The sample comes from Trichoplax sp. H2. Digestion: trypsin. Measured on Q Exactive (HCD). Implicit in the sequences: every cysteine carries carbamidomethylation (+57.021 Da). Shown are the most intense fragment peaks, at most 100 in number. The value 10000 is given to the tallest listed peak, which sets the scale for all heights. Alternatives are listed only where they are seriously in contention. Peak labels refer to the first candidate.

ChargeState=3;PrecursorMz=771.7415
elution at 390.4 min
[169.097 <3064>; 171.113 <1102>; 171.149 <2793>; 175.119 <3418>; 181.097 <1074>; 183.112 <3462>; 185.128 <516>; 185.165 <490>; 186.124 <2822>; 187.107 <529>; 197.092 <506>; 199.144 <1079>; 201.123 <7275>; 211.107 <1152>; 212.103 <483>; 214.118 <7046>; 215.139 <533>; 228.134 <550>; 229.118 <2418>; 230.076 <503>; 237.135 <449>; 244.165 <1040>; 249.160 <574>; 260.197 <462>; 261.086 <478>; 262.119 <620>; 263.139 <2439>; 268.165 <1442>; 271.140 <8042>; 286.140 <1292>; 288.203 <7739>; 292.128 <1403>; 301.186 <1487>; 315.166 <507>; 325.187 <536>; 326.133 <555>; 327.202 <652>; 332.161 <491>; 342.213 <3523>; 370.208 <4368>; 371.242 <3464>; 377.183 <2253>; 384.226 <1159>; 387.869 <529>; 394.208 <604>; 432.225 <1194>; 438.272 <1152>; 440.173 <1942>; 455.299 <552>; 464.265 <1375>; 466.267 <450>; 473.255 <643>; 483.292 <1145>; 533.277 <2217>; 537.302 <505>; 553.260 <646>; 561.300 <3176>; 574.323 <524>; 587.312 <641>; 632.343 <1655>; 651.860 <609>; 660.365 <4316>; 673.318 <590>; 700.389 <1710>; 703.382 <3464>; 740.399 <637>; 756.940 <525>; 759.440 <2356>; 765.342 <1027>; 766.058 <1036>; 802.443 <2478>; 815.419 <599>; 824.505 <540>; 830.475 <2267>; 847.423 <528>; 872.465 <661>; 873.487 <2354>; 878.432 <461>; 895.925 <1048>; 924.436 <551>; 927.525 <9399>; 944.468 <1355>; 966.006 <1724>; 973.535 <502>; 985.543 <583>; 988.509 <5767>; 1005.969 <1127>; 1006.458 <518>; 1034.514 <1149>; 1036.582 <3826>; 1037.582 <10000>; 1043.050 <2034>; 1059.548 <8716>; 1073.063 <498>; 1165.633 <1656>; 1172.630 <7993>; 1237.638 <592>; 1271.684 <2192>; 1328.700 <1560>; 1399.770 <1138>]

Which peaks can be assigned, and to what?
- y1 +R, 175.119
- y2 +L, 288.203
- y5 +SAD, 561.300
- y6 +V, 660.365
- y7 +V, 759.440
- y8 +A, 830.475
- y9 +P, 927.525
- y9 2+, 464.265
- y12 +VNM, 1271.684
- y13 +K, 1399.770
- y13 2+, 700.389
- y14 2+ +I, 756.940
- y19 2+, 985.543
- y20 2+ +D, 1043.050
- b2 +EV, 229.118
- b2-H2O, 211.107
- b3-H2O, 326.133
- b5-H2O, 440.173
- b6-H2O, 553.260
- b12-H2O, 1237.638
- a2, 201.123
- parent-NH3 3+, 766.058
- internal-GGL, 228.134
- internal-DGG, 230.076
- internal-PAV, 268.165
- internal-KVN, 342.213
- internal-IKVN, 455.299
- internal-KVNM, 473.255

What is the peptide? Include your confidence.
EVDGGLETIKVNMPAVVSADLR (confidence 99%)

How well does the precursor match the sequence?
Theoretical m/z = 771.7421, thus error = -0.8 ppm.

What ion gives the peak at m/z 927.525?
For m/z 927.525, the assignment is y9: the last 9 residues (PAVVSADLR), charge 1+.

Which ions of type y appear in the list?
y1, y2, y5, y6, y7, y8, y9, y12, y13, y14, y19 and y20.

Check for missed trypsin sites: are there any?
Cleavage was missed after K10, for a total of 1.